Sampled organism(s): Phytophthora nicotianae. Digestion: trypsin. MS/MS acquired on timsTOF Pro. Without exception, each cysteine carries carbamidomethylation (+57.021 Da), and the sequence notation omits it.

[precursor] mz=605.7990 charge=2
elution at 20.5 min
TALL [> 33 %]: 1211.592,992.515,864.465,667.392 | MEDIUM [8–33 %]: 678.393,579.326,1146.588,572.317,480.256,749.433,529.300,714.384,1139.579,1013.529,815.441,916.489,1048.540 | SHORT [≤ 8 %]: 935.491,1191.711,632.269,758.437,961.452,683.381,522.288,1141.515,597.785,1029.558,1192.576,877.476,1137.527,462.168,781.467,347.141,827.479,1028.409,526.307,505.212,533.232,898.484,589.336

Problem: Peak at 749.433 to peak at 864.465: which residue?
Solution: The interval measures 115.032 and matches aspartate (D), residue mass 115.027.

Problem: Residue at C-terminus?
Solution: R (arginine).

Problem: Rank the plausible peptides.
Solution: AM[Oxidation]GADAVVAFSR
Assignment confidence: confident

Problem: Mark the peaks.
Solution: y10 at 992.515, y8 at 864.465, y6 at 678.393, y5 at 579.326, y4 at 480.256, y7 at 749.433, y9 at 935.491, b7 at 632.269, b5 at 462.168, b4 at 347.141

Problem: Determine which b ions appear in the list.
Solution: b4, b5 and b7.